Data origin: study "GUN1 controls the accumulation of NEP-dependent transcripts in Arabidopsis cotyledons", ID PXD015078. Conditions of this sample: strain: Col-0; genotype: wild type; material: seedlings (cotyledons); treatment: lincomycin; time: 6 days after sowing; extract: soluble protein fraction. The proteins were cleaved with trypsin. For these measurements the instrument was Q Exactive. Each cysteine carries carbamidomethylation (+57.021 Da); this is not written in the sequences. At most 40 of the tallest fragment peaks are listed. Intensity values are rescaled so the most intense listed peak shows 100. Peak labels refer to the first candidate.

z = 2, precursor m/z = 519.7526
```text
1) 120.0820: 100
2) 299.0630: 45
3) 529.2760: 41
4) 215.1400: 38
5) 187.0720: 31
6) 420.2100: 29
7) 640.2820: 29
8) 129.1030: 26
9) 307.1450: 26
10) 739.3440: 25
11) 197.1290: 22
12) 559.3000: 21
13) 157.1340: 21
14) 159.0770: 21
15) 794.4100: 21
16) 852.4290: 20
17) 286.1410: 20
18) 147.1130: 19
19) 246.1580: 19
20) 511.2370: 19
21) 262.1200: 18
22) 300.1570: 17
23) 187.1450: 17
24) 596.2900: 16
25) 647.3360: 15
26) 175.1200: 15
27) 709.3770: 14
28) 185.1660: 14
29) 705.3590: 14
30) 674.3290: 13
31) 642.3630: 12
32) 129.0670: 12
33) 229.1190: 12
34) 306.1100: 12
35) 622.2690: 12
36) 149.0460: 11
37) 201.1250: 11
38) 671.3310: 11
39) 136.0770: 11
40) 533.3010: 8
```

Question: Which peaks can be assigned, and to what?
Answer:
  147.1130 y1 +K
  307.1450 y2 +C
  511.2370 y4 +GF
  640.2820 y5 +E
  739.3440 y6 +V
  852.4290 y7 +L
  187.0720 b2 +DA
  300.1570 b3 +L
  129.1030 y1-H2O
  622.2690 y5-H2O
  159.0770 a2
  286.1410 VEG internal
  120.0820 imm F

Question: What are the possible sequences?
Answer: DALVEGFCK (prob. 99%)

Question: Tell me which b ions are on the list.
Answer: b2 and b3.

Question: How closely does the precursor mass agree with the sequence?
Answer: Calc. m/z 519.7499, error +5.3 ppm.

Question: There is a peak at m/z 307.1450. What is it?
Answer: Identity of m/z 307.1450: y2 - the last 2 residues (CK), charge 1+.

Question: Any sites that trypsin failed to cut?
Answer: No.